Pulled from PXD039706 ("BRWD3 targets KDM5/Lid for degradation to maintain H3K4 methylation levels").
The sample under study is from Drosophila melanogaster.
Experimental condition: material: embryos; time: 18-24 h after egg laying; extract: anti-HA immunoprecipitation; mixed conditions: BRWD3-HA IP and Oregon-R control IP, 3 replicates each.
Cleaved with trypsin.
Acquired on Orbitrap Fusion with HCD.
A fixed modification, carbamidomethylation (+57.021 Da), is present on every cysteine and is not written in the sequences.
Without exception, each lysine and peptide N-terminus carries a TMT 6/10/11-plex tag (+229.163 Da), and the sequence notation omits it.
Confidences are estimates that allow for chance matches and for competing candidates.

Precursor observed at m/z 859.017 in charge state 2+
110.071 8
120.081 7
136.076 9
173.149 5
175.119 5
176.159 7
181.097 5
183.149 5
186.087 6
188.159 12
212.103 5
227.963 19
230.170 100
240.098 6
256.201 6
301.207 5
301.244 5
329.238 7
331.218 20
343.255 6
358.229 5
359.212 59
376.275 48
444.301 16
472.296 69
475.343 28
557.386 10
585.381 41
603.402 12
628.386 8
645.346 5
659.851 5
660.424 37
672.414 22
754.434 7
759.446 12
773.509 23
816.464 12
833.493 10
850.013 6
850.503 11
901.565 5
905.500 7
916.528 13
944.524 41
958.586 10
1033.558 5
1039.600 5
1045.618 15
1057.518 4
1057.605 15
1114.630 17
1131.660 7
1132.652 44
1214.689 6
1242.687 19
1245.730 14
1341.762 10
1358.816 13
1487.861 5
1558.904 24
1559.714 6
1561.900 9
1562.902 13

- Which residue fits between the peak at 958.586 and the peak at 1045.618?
  A difference of 87.032 is observed; it matches serine (S), residue mass 87.032.

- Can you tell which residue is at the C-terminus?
  Lysine, K.

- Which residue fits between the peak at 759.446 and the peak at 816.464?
  The spacing of 57.018 matches glycine (G), whose residue mass is 57.021.

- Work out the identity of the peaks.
  186.087 = GQ internal | 230.170 = whole tag | 331.218 = a1 | 359.212 = b1 | 376.275 = y1 | 444.301 = a2 | 472.296 = b2 | 475.343 = y2 | 557.386 = a3 | 585.381 = b3 | 603.402 = y3 | 660.424 = y4 | 672.414 = b4 | 759.446 = b5 | 773.509 = y5 | 816.464 = b6 | 850.013 = prec-H2O^2+ | 850.503 = prec-NH3^2+ | 901.565 = y6 | 916.528 = a7 | 944.524 = b7 | 958.586 = y7 | 1039.600 = b8-H2O | 1045.618 = y8 | 1057.605 = b8 | 1114.630 = b9 | 1132.652 = y9 | 1214.689 = a10 | 1242.687 = b10 | 1245.730 = y10 | 1341.762 = b11 | 1358.816 = y11

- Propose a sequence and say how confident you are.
  ELISSGQLGQVK, 0.99

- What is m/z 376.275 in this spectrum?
  m/z 376.275 is identified as y1, representing the last residue (K), charge 1+.

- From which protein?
  Trans-1,2-dihydrobenzene-1,2-diol dehydrogenase (Dmel\CG3609, Q9VQB4), residues 139 to 150.

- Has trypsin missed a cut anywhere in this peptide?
  Zero missed sites.